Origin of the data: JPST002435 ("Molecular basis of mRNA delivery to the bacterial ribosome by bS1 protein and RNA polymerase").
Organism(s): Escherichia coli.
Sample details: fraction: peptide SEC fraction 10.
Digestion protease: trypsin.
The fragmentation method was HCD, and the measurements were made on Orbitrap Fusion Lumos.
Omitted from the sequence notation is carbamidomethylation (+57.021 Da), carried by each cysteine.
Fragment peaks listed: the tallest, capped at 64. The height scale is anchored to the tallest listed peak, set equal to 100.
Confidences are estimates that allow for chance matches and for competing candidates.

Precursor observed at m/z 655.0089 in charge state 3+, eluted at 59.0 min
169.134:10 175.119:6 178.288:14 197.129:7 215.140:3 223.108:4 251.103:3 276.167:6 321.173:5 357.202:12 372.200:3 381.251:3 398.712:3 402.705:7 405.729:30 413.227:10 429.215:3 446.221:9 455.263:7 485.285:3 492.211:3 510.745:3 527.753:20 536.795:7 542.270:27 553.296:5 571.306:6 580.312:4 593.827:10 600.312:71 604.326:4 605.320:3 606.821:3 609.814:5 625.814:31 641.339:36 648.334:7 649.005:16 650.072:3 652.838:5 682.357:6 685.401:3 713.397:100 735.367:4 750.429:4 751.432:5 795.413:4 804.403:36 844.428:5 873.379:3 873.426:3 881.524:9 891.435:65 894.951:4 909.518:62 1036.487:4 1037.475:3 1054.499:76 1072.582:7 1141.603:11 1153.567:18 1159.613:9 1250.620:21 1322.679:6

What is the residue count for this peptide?
17 residues.

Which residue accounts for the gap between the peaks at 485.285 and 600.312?
The residue mass of aspartate (D) is 115.027, which matches the gap of 115.027.

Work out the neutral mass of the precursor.
The expression (m/z − 1.00728) × 3 evaluates to 1962.005 Da.

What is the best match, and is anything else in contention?
  RGSAIDLPVYSYVEHTR - 0.99

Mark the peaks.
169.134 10 int PV-CO
175.119 6 y1
178.288 14 n/a
197.129 7 int PV
215.140 3 n/a
223.108 4 int YS-CO
251.103 3 int YS
276.167 6 y2
321.173 5 y5^2+
357.202 12 b7^2+
372.200 3 b4
381.251 3 n/a
398.712 3 n/a
402.705 7 y6^2+
405.729 30 b8^2+
413.227 10 y3
429.215 3 n/a
446.221 9 y7^2+
455.263 7 b9^2+
485.285 3 b5
492.211 3 n/a
510.745 3 n/a
527.753 20 y8^2+
536.795 7 b10^2+
542.270 27 y4
553.296 5 n/a
571.306 6 b11-H2O^2+
580.312 4 b11^2+
593.827 10 n/a
600.312 71 b6
604.326 4 n/a
605.320 3 n/a
606.821 3 n/a
609.814 5 n/a
625.814 31 y10^2+
641.339 36 y5
648.334 7 n/a
649.005 16 precursor-H2O^3+
650.072 3 n/a
652.838 5 b12-H2O^2+
682.357 6 y11^2+
685.401 3 a7
713.397 100 b7
735.367 4 n/a
750.429 4 n/a
751.432 5 n/a
795.413 4 n/a
804.403 36 y6
844.428 5 b15^2+
873.379 3 n/a
873.426 3 y7-H2O
881.524 9 a9
891.435 65 y7
894.951 4 b16^2+
909.518 62 b9
1036.487 4 y8-H2O
1037.475 3 y8-NH3
1054.499 76 y8
1072.582 7 b10
1141.603 11 b11-H2O
1153.567 18 y9
1159.613 9 b11
1250.620 21 y10
1322.679 6 b12

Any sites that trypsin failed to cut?
1: after R1.

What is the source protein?
Uridine kinase (udk, P0A8F6), residues 86 to 102.

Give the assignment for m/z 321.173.
The signal at m/z 321.173 corresponds to y5^2+, namely the last 5 residues (VEHTR), charge 2+.

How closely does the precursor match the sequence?
Taking 655.0059 as the calculated m/z, the error equals +4.6 ppm.